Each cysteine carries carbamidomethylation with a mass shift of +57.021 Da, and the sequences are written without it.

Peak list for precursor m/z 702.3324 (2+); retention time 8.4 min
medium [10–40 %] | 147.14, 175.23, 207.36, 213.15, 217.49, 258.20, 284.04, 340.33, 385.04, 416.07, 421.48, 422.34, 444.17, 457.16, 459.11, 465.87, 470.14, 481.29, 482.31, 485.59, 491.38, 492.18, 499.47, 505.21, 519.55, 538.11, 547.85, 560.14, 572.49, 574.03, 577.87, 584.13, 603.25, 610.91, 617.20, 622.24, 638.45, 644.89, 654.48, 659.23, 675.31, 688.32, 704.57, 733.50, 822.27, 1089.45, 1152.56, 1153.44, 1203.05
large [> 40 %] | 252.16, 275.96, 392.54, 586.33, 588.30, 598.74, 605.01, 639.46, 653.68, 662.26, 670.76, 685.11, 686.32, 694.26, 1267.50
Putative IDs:
1. HNSAATAM[Oxidation]VTEQK | 0.95
Chemical formula: C56H94N18O22S | Monoisotopic mass: 1402.6511 Da | Cleavages seen: 5 of 12 | Taxon: Homo sapiens
Fragment matches:
  147.14 y1
  252.16 b2
  258.20 y2-NH3
  481.29 b5
  505.21 y4
  733.50 y6-H2O
  822.27 y7
  1152.56 y11

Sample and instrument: Species listed for the study: Homo sapiens and Human coronavirus OC43. Native immunoprecipitation of endogenously tagged proteins from HEK293 cells, on-bead tryptic digestion; reverse-phase nanoLC (EasyNano 1200) coupled to Orbitrap Fusion Lumos. Recorded for this sample: strain: HEK293; material: cells. The enzyme used for digestion was trypsin. Spectra were acquired by HCD fragmentation; the instrument was Orbitrap Fusion Lumos. Fragment tolerance: 0.5 m/z.